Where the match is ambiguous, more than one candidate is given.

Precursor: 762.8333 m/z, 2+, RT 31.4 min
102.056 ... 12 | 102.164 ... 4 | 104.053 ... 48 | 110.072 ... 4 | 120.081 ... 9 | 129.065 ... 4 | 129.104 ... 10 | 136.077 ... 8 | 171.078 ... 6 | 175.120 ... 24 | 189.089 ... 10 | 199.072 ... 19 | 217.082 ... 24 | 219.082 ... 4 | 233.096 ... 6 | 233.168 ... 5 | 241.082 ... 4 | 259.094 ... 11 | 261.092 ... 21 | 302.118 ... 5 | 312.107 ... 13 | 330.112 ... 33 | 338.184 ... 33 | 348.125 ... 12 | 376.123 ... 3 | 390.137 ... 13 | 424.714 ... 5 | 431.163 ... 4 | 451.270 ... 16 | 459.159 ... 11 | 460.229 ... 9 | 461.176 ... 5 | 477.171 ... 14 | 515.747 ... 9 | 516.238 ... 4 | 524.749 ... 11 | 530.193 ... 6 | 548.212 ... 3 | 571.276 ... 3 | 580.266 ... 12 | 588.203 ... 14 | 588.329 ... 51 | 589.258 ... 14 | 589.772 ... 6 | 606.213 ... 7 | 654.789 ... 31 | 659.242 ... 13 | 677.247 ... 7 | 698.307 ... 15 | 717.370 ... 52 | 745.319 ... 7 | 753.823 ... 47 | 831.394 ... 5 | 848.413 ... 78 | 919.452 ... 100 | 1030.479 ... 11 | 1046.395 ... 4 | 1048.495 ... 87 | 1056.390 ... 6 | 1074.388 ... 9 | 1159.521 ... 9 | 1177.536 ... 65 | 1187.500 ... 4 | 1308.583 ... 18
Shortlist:
1. ESMEEAMEHIYR, probability 0.99
Mods: none
Formula: C63H97N17O23S2
Share of listed intensity explained: 90%
Backbone bonds with an ion: 11 of 11
Protein: Gamma-glutamyl phosphate reductase (proA, A0A1M6FHS5)
Observed mass: 1523.652 Da
Termini: one end was not made by the enzyme
Order not fixed by the main ion series: none
Peak labels:
| m/z | ion |
|---|---|
| 175.120 | y1 |
| 338.184 | y2 |
| 451.270 | y3 |
| 588.329 | y4 |
| 717.370 | y5 |
| 848.413 | y6 |
| 424.714 | y6^2 |
| 919.452 | y7 |
| 460.229 | y7^2 |
| 1048.495 | y8 |
| 524.749 | y8^2 |
| 1177.536 | y9 |
| 1308.583 | y10 |
| 654.789 | y10^2 |
| 698.307 | y11^2 |
| 217.082 | b2 |
| 348.125 | b3 |
| 477.171 | b4 |
| 606.213 | b5 |
| 677.247 | b6 |
| 1074.388 | b9 |
| 831.394 | y6-NH3 |
| 1030.479 | y8-H2O |
| 515.747 | y8-H2O^2 |
| 516.238 | y8-NH3^2 |
| 1159.521 | y9-H2O |
| 580.266 | y9-H2O^2 |
| 199.072 | b2-H2O |
| 330.112 | b3-H2O |
| 459.159 | b4-H2O |
| 588.203 | b5-H2O |
| 659.242 | b6-H2O |
| 1056.390 | b9-H2O |
| 102.056 | a1 |
| 189.089 | a2 |
| 1046.395 | a9 |
| 753.823 | p-H2O^2 |
| 219.082 | int SM |
| 233.096 | int ME-CO |
| 241.082 | int EE-H2O |
| 259.094 | int EE |
| 261.092 | int ME |
| 390.137 | int MEE |
| 461.176 | int MEEA |
| 104.053 | Imm-M |
| 110.072 | Imm-H |
| 136.077 | Imm-Y |

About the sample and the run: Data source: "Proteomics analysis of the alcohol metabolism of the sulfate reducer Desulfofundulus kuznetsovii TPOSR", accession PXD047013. Taxon: Desulfofundulus sp. TPOSR. Proteins were digested with trypsin. The spectra come from Orbitrap Exploris 480, and fragmentation was by HCD.